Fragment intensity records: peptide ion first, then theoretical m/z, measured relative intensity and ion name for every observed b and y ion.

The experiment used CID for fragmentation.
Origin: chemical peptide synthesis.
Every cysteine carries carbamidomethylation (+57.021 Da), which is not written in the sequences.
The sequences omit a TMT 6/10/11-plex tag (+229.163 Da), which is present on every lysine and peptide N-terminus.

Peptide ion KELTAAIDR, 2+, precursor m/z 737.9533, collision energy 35
	290.146 2 [y2]
	323.680 2 [y6++]
	403.230 3 [y3]
	465.805 4 [b4++]
	474.267 5 [y4]
	501.323 11 [b5++]
	536.842 33 [b6++]
	545.304 10 [y5]
	587.428 10 [b1]
	593.384 18 [b7++]
	646.352 8 [y6]
	650.897 77 [b8++]
	716.471 93 [b2]
	759.436 20 [y7]
	829.555 7 [b3]
	888.479 13 [y8]
	930.602 5 [b4]
	1001.640 8 [b5]
	1072.677 10 [b6]
	1185.761 6 [b7]
	1300.788 100 [b8]

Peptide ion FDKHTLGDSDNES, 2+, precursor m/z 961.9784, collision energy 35
	492.266 25 [b2]
	600.861 8 [b6++]
	629.371 42 [b7++]
	686.885 100 [b8++]
	730.401 8 [b9++]
	787.914 83 [b10++]
	836.327 8 [y8]
	844.936 25 [b11++]
	909.457 50 [b12++]
	1431.691 17 [y11]

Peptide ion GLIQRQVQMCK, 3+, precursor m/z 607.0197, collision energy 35
	188.642 3 [y1++]
	268.657 11 [y2++]
	287.192 9 [b1]
	376.276 32 [y1]
	398.206 4 [y4++]
	399.263 31 [b5++]
	400.276 28 [b2]
	447.741 1 [y5++]
	463.293 15 [b6++]
	512.827 12 [b7++]
	513.360 53 [b3]
	536.306 46 [y2]
	576.856 56 [b8++]
	589.820 12 [y7++]
	641.418 27 [b4]
	642.376 20 [b9++]
	653.850 13 [y8++]
	667.347 57 [y3]
	710.392 30 [y9++]
	722.392 15 [b10++]
	766.934 9 [y10++]
	795.405 100 [y4]
	797.519 9 [b5]
	894.474 16 [y5]
	925.578 3 [b6]
	1022.532 13 [y6]
	1024.646 8 [b7]
	1152.705 5 [b8]
	1283.745 3 [b9]

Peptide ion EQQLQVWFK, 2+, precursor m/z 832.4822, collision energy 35
	359.213 17 [b1]
	376.276 35 [y1]
	487.271 18 [b2]
	523.344 52 [y2]
	615.330 45 [b3]
	709.423 100 [y3]
	728.414 41 [b4]
	808.492 41 [y4]
	856.473 76 [b5]
	936.550 37 [y5]
	955.541 84 [b6]
	1049.635 27 [y6]
	1141.620 29 [b7]
	1177.693 13 [y7]
	1288.689 30 [b8]
	1305.752 17 [y8]

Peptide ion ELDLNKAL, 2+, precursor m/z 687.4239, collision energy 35
	359.213 18 [b1]
	451.779 2 [y6++]
	472.297 14 [b2]
	508.321 4 [y7++]
	560.397 7 [y3]
	586.358 49 [b6++]
	587.324 95 [b3]
	621.877 100 [b7++]
	674.440 12 [y4]
	700.408 6 [b4]
	787.524 68 [y5]
	814.451 7 [b5]
	902.551 17 [y6]
	1015.635 21 [y7]

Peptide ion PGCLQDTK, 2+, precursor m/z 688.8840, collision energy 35
	376.276 12 [y1]
	384.244 3 [b2]
	477.323 95 [y2]
	525.776 3 [y7++]
	544.275 10 [b3]
	592.350 11 [y3]
	657.359 100 [b4]
	720.409 7 [y4]
	785.418 6 [b5]
	833.493 9 [y5]
	900.445 92 [b6]
	993.524 5 [y6]
	1001.492 5 [b7]
	1050.545 4 [y7]

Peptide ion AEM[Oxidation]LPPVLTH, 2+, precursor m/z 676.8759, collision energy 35
	257.124 33 [y2]
	301.207 9 [b1]
	370.208 28 [y3]
	430.250 17 [b2]
	469.277 7 [y4]
	526.776 26 [y9++]
	566.330 15 [y5]
	577.285 26 [b3]
	690.369 100 [b4]
	776.466 4 [y7]
	787.422 11 [b5]
	884.475 2 [b6]
	923.502 4 [y8]
	983.543 67 [b7]
	1052.544 7 [y9]
	1096.627 80 [b8]
	1197.675 100 [b9]

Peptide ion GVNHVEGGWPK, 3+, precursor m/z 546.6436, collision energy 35
	237.168 3 [y2++]
	319.185 31 [b4++]
	330.208 1 [y3++]
	368.719 24 [b5++]
	376.276 7 [y1]
	433.240 34 [b6++]
	461.751 11 [b7++]
	473.328 100 [y2]
	490.262 34 [b8++]
	500.303 11 [b3]
	501.285 7 [y7++]
	569.814 75 [y8++]
	583.301 38 [b9++]
	631.828 2 [b10++]
	637.362 15 [b4]
	659.408 10 [y3]
	676.370 1 [y10++]
	716.429 6 [y4]
	736.430 4 [b5]
	773.451 15 [y5]
	902.493 16 [y6]
	979.516 3 [b8]
	1001.562 1 [y7]
	1165.595 1 [b9]

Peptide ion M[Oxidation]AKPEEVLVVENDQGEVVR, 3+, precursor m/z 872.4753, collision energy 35
	373.256 5 [y3]
	516.302 11 [b5++]
	559.320 5 [y5]
	580.823 16 [b6++]
	630.357 26 [b7++]
	678.859 5 [y12++]
	687.378 100 [y6]
	736.433 68 [b9++]
	785.968 26 [b10++]
	802.405 11 [y7]
	805.501 5 [b3]
	857.436 5 [y15++]
	907.510 5 [b12++]
	916.448 21 [y8]
	965.024 42 [b13++]
	1029.053 5 [b14++]
	1045.491 32 [y9]
	1120.110 11 [y18++]
	1122.085 11 [b16++]
	1144.559 47 [y10]
	1171.619 11 [b17++]
	1221.154 21 [b18++]
	1243.628 21 [y11]
	1356.712 16 [y12]
	1455.780 5 [y13]
	1584.823 5 [y14]

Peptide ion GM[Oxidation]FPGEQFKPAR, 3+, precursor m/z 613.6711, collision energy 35
	175.119 2 [y1]
	287.192 3 [b1]
	343.209 24 [y3]
	350.737 5 [y4++]
	424.271 4 [y5++]
	434.227 5 [b2]
	488.301 100 [y6++]
	552.822 4 [y7++]
	581.295 20 [b3]
	629.859 19 [y9++]
	700.467 2 [y4]
	703.393 13 [y10++]
	735.370 10 [b5]
	748.902 60 [b9++]
	776.911 3 [y11++]
	797.429 3 [b10++]
	832.947 40 [b11++]
	847.535 5 [y5]
	864.412 22 [b6]
	975.594 4 [y6]
	992.471 2 [b7]
	1139.539 1 [b8]
	1258.711 2 [y9]

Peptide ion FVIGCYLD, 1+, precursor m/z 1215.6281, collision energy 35
	377.239 11 [b1]
	476.307 27 [b2]
	589.391 31 [b3]
	646.413 15 [b4]
	740.328 2 [y6]
	806.443 33 [b5]
	839.397 3 [y7]
	969.507 72 [b6]
	1082.591 100 [b7]

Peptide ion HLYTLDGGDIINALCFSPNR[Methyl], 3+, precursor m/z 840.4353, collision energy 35
	367.229 1 [b1]
	400.230 28 [y3]
	480.313 1 [b2]
	486.771 2 [b6++]
	487.262 33 [y4]
	515.282 1 [b7++]
	543.793 1 [b8++]
	546.766 2 [y9++]
	601.306 31 [b9++]
	603.308 4 [y10++]
	634.331 23 [y5]
	643.377 7 [b3]
	657.848 30 [b10++]
	659.850 2 [y11++]
	714.390 18 [b11++]
	744.424 2 [b4]
	745.875 2 [y13++]
	771.412 20 [b12++]
	774.385 3 [y14++]
	794.361 42 [y6]
	806.930 58 [b13++]
	831.899 1 [y15++]
	857.508 4 [b5]
	863.472 41 [b14++]
	907.445 26 [y7]
	943.488 44 [b15++]
	972.535 9 [b6]
	978.483 11 [y8]
	1017.022 67 [b16++]
	1029.557 2 [b7]
	1060.538 100 [b17++]
	1077.038 1 [y19++]
	1086.578 1 [b8]
	1092.526 28 [y9]
	1109.064 2 [b18++]
	1166.086 4 [b19++]
	1201.605 5 [b9]
	1205.609 11 [y10]
	1314.689 5 [b10]
	1318.694 1 [y11]
	1427.773 4 [b11]

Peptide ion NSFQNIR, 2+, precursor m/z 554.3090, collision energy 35
	175.119 20 [y1]
	265.656 2 [y4++]
	288.203 7 [y2]
	339.190 1 [y5++]
	344.213 19 [b1]
	402.246 8 [y3]
	431.245 27 [b2]
	530.305 10 [y4]
	578.314 48 [b3]
	677.373 21 [y5]
	706.372 57 [b4]
	764.405 44 [y6]
	820.415 100 [b5]
	933.499 50 [b6]

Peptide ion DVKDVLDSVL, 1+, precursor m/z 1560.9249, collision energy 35
	801.523 8 [b3]
	916.550 40 [b4]
	1015.619 15 [b5]
	1117.667 4 [y8]
	1128.703 17 [b6]
	1216.735 24 [y9]
	1243.730 100 [b7]
	1330.762 16 [b8]
	1429.830 25 [b9]